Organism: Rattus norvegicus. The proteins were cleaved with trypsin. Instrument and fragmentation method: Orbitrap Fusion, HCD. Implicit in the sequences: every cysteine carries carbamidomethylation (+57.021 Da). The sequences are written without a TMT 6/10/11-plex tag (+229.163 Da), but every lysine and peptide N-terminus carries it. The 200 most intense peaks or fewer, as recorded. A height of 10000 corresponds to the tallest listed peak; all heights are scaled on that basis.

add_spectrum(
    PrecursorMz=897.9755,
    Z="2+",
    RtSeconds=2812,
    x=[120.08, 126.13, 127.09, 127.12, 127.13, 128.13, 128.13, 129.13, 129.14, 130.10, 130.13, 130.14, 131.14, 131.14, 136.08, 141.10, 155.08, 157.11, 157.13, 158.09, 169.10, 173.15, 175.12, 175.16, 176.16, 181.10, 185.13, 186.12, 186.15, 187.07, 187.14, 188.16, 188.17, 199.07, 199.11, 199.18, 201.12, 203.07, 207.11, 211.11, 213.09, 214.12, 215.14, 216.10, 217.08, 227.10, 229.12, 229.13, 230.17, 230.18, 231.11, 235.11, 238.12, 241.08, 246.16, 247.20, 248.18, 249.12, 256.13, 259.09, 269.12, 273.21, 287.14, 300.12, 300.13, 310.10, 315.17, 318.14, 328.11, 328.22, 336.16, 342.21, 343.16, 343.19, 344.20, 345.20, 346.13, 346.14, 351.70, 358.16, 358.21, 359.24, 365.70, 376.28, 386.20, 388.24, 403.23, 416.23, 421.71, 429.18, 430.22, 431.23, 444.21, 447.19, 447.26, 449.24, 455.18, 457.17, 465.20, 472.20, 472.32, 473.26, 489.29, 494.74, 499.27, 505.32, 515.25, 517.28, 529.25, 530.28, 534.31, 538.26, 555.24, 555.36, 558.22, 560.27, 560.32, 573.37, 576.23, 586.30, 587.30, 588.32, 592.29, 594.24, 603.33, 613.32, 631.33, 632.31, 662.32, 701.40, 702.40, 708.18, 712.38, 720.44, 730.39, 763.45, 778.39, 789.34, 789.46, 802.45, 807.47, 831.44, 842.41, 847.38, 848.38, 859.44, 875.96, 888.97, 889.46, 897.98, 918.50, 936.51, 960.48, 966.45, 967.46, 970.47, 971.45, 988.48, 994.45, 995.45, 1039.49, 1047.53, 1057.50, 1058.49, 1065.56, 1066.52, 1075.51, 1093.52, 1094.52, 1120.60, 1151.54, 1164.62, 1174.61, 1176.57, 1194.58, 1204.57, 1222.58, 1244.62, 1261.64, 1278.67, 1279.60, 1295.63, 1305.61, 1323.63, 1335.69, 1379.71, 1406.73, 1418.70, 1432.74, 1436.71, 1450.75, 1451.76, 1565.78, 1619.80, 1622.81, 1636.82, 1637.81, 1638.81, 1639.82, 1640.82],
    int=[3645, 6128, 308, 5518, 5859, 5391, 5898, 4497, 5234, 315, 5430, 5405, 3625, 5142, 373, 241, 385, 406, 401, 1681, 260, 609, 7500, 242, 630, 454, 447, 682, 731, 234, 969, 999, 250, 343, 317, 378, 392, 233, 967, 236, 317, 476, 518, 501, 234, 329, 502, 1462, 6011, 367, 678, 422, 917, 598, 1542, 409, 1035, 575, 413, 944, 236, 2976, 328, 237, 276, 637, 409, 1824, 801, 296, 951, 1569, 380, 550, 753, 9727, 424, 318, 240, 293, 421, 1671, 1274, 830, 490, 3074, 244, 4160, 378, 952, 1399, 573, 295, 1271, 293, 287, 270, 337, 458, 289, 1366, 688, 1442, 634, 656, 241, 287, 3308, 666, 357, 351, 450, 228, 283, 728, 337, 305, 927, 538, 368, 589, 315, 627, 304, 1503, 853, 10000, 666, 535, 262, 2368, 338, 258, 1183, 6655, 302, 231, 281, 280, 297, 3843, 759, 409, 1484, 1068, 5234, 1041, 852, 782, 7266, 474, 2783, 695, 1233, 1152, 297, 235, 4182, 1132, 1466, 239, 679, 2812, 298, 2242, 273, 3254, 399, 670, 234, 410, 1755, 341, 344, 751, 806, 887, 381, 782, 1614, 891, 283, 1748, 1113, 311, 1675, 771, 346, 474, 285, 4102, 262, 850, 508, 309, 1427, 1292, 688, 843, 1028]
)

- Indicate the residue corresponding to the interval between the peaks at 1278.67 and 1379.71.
  Taking the difference yields 101.04, in agreement with threonine (T), residue mass 101.05.

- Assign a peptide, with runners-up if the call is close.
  {"DATNVEESFTILAR": 0.99}

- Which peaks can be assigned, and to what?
  175.12 y1 | 246.16 y2 | 359.24 y3 | 472.32 y4 | 573.37 y5 | 720.44 y6 | 807.47 y7 | 936.51 y8 | 1065.56 y9 | 1164.62 y10 | 1278.67 y11 | 1379.71 y12 | 1450.75 y13 | 345.20 b1 | 416.23 b2 | 517.28 b3 | 631.33 b4 | 730.39 b5 | 859.44 b6 | 988.48 b7 | 1075.51 b8 | 1222.58 b9 | 1323.63 b10 | 1436.71 b11 | 157.11 y1-18 | 158.09 y1-17 | 229.13 y2-17 | 342.21 y3-17 | 555.36 y5-18 | 789.46 y7-18 | 918.50 y8-18 | 1261.64 y11-17 | 1432.74 y13-18 | 499.27 b3-18 | 613.32 b4-18 | 712.38 b5-18 | 842.41 b6-17 | 970.47 b7-18 | 971.45 b7-17 | 1057.50 b8-18 | 1058.49 b8-17 | 1204.57 b9-18 | 1305.61 b10-18 | 1418.70 b11-18 | 388.24 a2 | 489.29 a3 | 603.33 a4 | 702.40 a5 | 831.44 a6 | 960.48 a7 | 1194.58 a9 | 1295.63 a10 | 888.97 precursor-18^2 | 897.98 precursor^2 | 157.13 internal LA-28 | 185.13 internal LA | 186.12 internal NV-28 | 187.14 internal TI-28 | 199.07 internal ES-18 | 201.12 internal VE-28 | 207.11 internal SF-28 | 211.11 internal VE-18 | 214.12 internal NV | 215.14 internal TI | 216.10 internal TN | 217.08 internal ES | 229.12 internal VE | 231.11 internal FT-18 | 235.11 internal SF | 241.08 internal EE-18 | 249.12 internal FT | 259.09 internal EE | 269.12 internal ATN-18 | 287.14 internal ATN | 315.17 internal TNV | 318.14 internal SFT-18 | 328.11 internal EES-18 | 328.22 internal TIL | 336.16 internal SFT | 343.16 internal NVE | 346.13 internal EES | 358.16 internal VEE | 386.20 internal ATNV | 444.21 internal TNVE | 449.24 internal SFTI | 465.20 internal ESFT | 472.20 internal NVEE | 120.08 immonium F | 230.17 cleaved tag | 126.13 tag reporter | 127.12 tag reporter | 127.13 tag reporter | 128.13 tag reporter | 128.13 tag reporter | 129.13 tag reporter | 129.14 tag reporter | 130.13 tag reporter | 130.14 tag reporter | 131.14 tag reporter | 131.14 tag reporter | 1451.76 y13 iso1

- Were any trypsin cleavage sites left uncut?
  No missed sites.

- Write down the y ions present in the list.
  y1, y2, y3, y4, y5, y6, y7, y8, y9, y10, y11, y12 and y13.

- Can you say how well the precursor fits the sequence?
  Compared with the calculated m/z (897.9754), the error amounts to +0.1 ppm.